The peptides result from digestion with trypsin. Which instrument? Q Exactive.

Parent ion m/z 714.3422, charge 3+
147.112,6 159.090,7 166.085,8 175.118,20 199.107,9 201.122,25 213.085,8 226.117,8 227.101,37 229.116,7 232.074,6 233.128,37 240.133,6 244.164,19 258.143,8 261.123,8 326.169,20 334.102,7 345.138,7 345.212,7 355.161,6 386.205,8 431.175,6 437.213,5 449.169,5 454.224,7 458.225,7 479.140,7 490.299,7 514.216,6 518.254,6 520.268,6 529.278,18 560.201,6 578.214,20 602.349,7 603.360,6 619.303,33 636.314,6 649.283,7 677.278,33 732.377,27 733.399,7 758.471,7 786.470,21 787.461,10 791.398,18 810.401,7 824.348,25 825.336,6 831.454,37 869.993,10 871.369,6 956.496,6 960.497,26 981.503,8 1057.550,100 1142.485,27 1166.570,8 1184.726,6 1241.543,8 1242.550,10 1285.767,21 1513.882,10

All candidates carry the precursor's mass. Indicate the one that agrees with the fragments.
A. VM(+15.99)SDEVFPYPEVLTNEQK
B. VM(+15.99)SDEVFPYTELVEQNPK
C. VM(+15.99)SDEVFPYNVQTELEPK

The peptide is VM(+15.99)SDEVFPYPEVLTNEQK (A). A count of matched b and y ions gives 11 for A, 9 for B and 8 for C.

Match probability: 0.99
Interpreted peaks: y9 = 1057.550, int(PE) = 227.101, int(PY-28) = 233.128, y7 = 831.454, y5 = 619.303, b6 = 677.278, y8 = 960.497, b7 = 824.348, int(EV-28) = 201.122, int(PEV) = 326.169, b5 = 578.214, y9^2 = 529.278, int(PE-28) = 199.107, y2-17 = 258.143, int(PY) = 261.123, y3-18 = 386.205, int(EV) = 229.116, int(TNE) = 345.138, int(LTNE) = 458.225, a6 = 649.283, int(M(+15.99)SDE) = 479.140, y4 = 518.254, y9-18^2 = 520.268, b5-18 = 560.201, b5-64 = 514.216, y1 = 147.112, int(SDEV) = 431.175, b4 = 449.169
Probably mixed in: GEM(+15.99)APQEVTAELLIEQIKK/3 at m/z 715.05, with y6 = 758.471, y10 = 1184.726, y11 = 1285.767, y13 = 1513.882